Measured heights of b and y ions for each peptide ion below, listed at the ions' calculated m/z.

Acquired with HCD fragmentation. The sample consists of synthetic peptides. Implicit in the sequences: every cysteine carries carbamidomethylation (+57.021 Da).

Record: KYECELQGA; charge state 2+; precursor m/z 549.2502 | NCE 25
```text
pic 147.076 intensité 97 <y2>
pic 275.135 intensité 30 <y3>
pic 292.166 intensité 7 <b2>
pic 355.644 intensité 11 <b5²⁺>
pic 388.219 intensité 8 <y4>
pic 412.186 intensité 25 <b6²⁺>
pic 421.208 intensité 22 <b3>
pic 476.216 intensité 17 <b7²⁺>
pic 504.726 intensité 31 <b8²⁺>
pic 517.262 intensité 2 <y5>
pic 581.239 intensité 12 <b4>
pic 677.292 intensité 5 <y6>
pic 710.281 intensité 70 <b5>
pic 806.335 intensité 5 <y7>
pic 823.365 intensité 100 <b6>
pic 951.424 intensité 98 <b7>
pic 1008.445 intensité 9 <b8>
```

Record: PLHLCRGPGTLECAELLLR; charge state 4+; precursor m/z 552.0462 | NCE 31
```text
pic 175.119 intensité 26 <y1>
pic 201.147 intensité 4 <y3²⁺>
pic 211.144 intensité 5 <b2>
pic 257.689 intensité 5 <y4²⁺>
pic 288.203 intensité 33 <y2>
pic 330.176 intensité 2 <b9³⁺>
pic 348.203 intensité 10 <b3>
pic 363.859 intensité 3 <b10³⁺>
pic 401.287 intensité 73 <y3>
pic 417.724 intensité 3 <b7²⁺>
pic 437.744 intensité 6 <y7²⁺>
pic 444.568 intensité 6 <b12³⁺>
pic 461.287 intensité 5 <b4>
pic 494.761 intensité 6 <b9²⁺>
pic 497.911 intensité 2 <b13³⁺>
pic 514.371 intensité 100 <y4>
pic 545.285 intensité 51 <b10²⁺>
pic 601.827 intensité 49 <b11²⁺>
pic 621.318 intensité 2 <b5>
pic 643.414 intensité 78 <y5>
pic 665.680 intensité 2 <y17³⁺>
pic 666.348 intensité 94 <b12²⁺>
pic 714.451 intensité 36 <y6>
pic 746.363 intensité 51 <b13²⁺>
pic 777.419 intensité 3 <b6>
pic 781.882 intensité 32 <b14²⁺>
pic 834.440 intensité 2 <b7>
pic 846.403 intensité 37 <b15²⁺>
pic 874.482 intensité 16 <y7>
pic 902.945 intensité 6 <b16²⁺>
pic 1003.524 intensité 2 <y8>
pic 1089.562 intensité 1 <b10>
pic 1202.646 intensité 2 <b11>
pic 1331.689 intensité 2 <b12>
```

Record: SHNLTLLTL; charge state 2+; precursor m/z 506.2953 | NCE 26
```text
pic 132.102 intensité 35 <y1>
pic 225.098 intensité 9 <b2>
pic 233.150 intensité 100 <y2>
pic 333.682 intensité 4 <b6²⁺>
pic 339.141 intensité 4 <b3>
pic 346.234 intensité 4 <y3>
pic 440.748 intensité 23 <b8²⁺>
pic 452.225 intensité 8 <b4>
pic 553.273 intensité 8 <b5>
pic 666.357 intensité 44 <b6>
pic 779.441 intensité 65 <b7>
pic 880.489 intensité 16 <b8>
```

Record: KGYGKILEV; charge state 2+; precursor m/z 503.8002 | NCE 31
```text
pic 118.086 intensité 52 <y1>
pic 186.124 intensité 84 <b2>
pic 247.129 intensité 31 <y2>
pic 267.655 intensité 5 <b5²⁺>
pic 324.197 intensité 21 <b6²⁺>
pic 349.187 intensité 36 <b3>
pic 360.213 intensité 13 <y3>
pic 380.739 intensité 31 <b7²⁺>
pic 406.208 intensité 54 <b4>
pic 445.261 intensité 74 <b8²⁺>
pic 534.303 intensité 78 <b5>
pic 601.392 intensité 13 <y5>
pic 647.388 intensité 94 <b6>
pic 658.413 intensité 31 <y6>
pic 760.472 intensité 100 <b7>
pic 821.477 intensité 32 <y7>
pic 878.498 intensité 100 <y8>
pic 889.514 intensité 50 <b8>
```

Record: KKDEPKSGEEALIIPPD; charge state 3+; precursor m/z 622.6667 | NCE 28
```text
pic 129.102 intensité 2 <b2²⁺>
pic 134.045 intensité 1 <y1>
pic 231.098 intensité 24 <y2>
pic 257.197 intensité 1 <b2>
pic 328.150 intensité 100 <y3>
pic 372.224 intensité 1 <b3>
pic 441.234 intensité 1 <y4>
pic 501.267 intensité 3 <b4>
pic 564.780 intensité 1 <b10²⁺>
pic 598.320 intensité 1 <b5>
pic 600.299 intensité 4 <b11²⁺>
pic 634.840 intensité 1 <y12²⁺>
pic 656.841 intensité 32 <b12²⁺>
pic 683.367 intensité 1 <y13²⁺>
pic 713.383 intensité 64 <b13²⁺>
pic 726.414 intensité 1 <b6>
pic 769.925 intensité 60 <b14²⁺>
pic 818.451 intensité 6 <b15²⁺>
pic 999.511 intensité 1 <b9>
pic 1128.553 intensité 1 <b10>
pic 1199.590 intensité 1 <b11>
pic 1312.674 intensité 1 <b12>
pic 1425.758 intensité 1 <b13>
```

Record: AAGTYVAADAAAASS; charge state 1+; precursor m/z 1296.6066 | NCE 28
```text
pic 301.151 intensité 24 <b4>
pic 464.214 intensité 21 <b5>
pic 563.282 intensité 84 <b6>
pic 634.320 intensité 83 <b7>
pic 705.357 intensité 45 <b8>
pic 820.384 intensité 96 <b9>
pic 891.421 intensité 100 <b10>
pic 962.458 intensité 91 <b11>
pic 1033.495 intensité 52 <b12>
pic 1191.564 intensité 27 <b14>
```

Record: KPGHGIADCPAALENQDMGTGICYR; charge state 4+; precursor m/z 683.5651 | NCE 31
```text
pic 175.119 intensité 11 <y1>
pic 226.155 intensité 5 <b2>
pic 249.610 intensité 4 <y3²⁺>
pic 283.176 intensité 1 <b3>
pic 295.674 intensité 2 <b6²⁺>
pic 306.152 intensité 3 <y4²⁺>
pic 331.193 intensité 4 <b7²⁺>
pic 334.663 intensité 2 <y5²⁺>
pic 338.182 intensité 14 <y2>
pic 345.168 intensité 1 <b10³⁺>
pic 368.847 intensité 4 <b11³⁺>
pic 385.187 intensité 7 <y6²⁺>
pic 388.706 intensité 11 <b8²⁺>
pic 392.526 intensité 4 <b12³⁺>
pic 413.697 intensité 1 <y7²⁺>
pic 420.235 intensité 4 <b4>
pic 430.220 intensité 3 <b13³⁺>
pic 468.721 intensité 47 <b9²⁺>
pic 473.235 intensité 2 <b14³⁺>
pic 477.257 intensité 2 <b5>
pic 479.218 intensité 2 <y8²⁺>
pic 498.213 intensité 49 <y3>
pic 511.249 intensité 3 <b15³⁺>
pic 517.248 intensité 24 <b10²⁺>
pic 552.766 intensité 62 <b11²⁺>
pic 553.935 intensité 3 <b16³⁺>
pic 588.285 intensité 100 <b12²⁺>
pic 590.341 intensité 8 <b6>
pic 611.297 intensité 18 <y4>
pic 644.827 intensité 45 <b13²⁺>
pic 661.378 intensité 6 <b7>
pic 668.318 intensité 69 <y5>
pic 709.348 intensité 32 <b14²⁺>
pic 766.370 intensité 10 <b15²⁺>
pic 769.366 intensité 25 <y6>
pic 776.405 intensité 20 <b8>
pic 826.388 intensité 98 <y7>
pic 830.399 intensité 6 <b16²⁺>
pic 887.912 intensité 25 <b17²⁺>
pic 898.409 intensité 3 <y16²⁺>
pic 936.436 intensité 29 <b9>
pic 953.433 intensité 2 <b18²⁺>
pic 957.428 intensité 28 <y8>
pic 981.943 intensité 4 <b19²⁺>
pic 1060.978 intensité 2 <b21²⁺>
pic 1072.455 intensité 20 <y9>
pic 1104.526 intensité 5 <b11>
pic 1175.563 intensité 10 <b12>
pic 1200.514 intensité 1 <y10>
pic 1288.647 intensité 5 <b13>
pic 1314.557 intensité 1 <y11>
pic 1417.689 intensité 3 <b14>
```

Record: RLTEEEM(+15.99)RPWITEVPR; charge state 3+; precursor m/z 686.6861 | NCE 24
```text
pic 175.119 intensité 19 <y1>
pic 272.172 intensité 81 <y2>
pic 371.240 intensité 49 <y3>
pic 500.283 intensité 21 <y4>
pic 531.256 intensité 50 <b8²⁺>
pic 601.330 intensité 14 <y5>
pic 629.325 intensité 29 <b5>
pic 650.845 intensité 100 <y10²⁺>
pic 672.822 intensité 9 <b10²⁺>
pic 715.366 intensité 27 <y11²⁺>
pic 758.368 intensité 72 <b6>
pic 779.888 intensité 30 <y12²⁺>
pic 844.409 intensité 77 <y13²⁺>
pic 893.943 intensité 19 <b14²⁺>
pic 894.933 intensité 21 <y14²⁺>
pic 942.470 intensité 10 <b15²⁺>
pic 951.475 intensité 16 <y15²⁺>
pic 997.547 intensité 34 <y8>
```

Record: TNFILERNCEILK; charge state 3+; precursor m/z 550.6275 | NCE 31
```text
pic 147.113 intensité 23 <y1>
pic 216.098 intensité 47 <b2>
pic 260.197 intensité 21 <y2>
pic 363.166 intensité 11 <b3>
pic 373.281 intensité 6 <y3>
pic 466.753 intensité 5 <y7²⁺>
pic 502.324 intensité 1 <y4>
pic 531.274 intensité 15 <y8²⁺>
pic 587.816 intensité 100 <y9²⁺>
pic 644.358 intensité 56 <y10²⁺>
pic 662.354 intensité 2 <y5>
pic 717.892 intensité 97 <y11²⁺>
pic 774.914 intensité 25 <y12²⁺>
pic 776.397 intensité 3 <y6>
pic 932.498 intensité 1 <y7>
pic 1061.541 intensité 2 <y8>
pic 1174.625 intensité 5 <y9>
```

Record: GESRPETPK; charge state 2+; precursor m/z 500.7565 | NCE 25
```text
pic 147.113 intensité 13 <y1>
pic 187.071 intensité 3 <b2>
pic 244.166 intensité 58 <y2>
pic 345.213 intensité 22 <y3>
pic 379.177 intensité 5 <b7²⁺>
pic 407.725 intensité 100 <y7²⁺>
pic 427.704 intensité 6 <b8²⁺>
pic 430.204 intensité 5 <b4>
pic 571.309 intensité 13 <y5>
pic 656.300 intensité 36 <b6>
pic 757.348 intensité 69 <b7>
```